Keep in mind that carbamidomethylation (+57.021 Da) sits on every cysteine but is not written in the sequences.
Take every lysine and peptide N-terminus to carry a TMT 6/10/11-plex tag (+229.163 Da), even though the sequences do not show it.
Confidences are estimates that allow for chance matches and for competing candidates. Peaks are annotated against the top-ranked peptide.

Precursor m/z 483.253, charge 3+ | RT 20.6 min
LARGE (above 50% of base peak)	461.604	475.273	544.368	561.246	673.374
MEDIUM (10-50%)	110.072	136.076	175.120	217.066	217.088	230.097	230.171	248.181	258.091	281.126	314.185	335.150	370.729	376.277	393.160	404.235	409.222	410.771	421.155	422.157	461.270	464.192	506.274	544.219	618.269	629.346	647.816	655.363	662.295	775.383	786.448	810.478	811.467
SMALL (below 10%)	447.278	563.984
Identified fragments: 175.12 y1 | 230.17 whole tag | 281.13 y4(2+) | 335.15 y2 | 404.24 b2 | 447.28 a3 | 464.19 y3 | 475.27 b3 | 544.22 y4-NH3 | 561.25 y4 | 655.36 b5-H2O | 662.30 y5 | 673.37 b5 | 775.38 y6
Likeliest peptide: SSAPTITPECR
Posterior probability: 99%
Calculated mass: 1446.7340 Da
Backbone bonds with an ion: 8 of 10
Order not shown by the fragments: S1-S2, P4-T5

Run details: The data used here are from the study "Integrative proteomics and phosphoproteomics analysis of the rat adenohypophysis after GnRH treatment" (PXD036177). Species sampled: Rattus norvegicus. Recorded for this sample: material: adenohypophysis; multiplexed conditions: negative control and GnRH (gonadorelin) treated. The proteins were cleaved with trypsin. Setup: Q Exactive HF, HCD.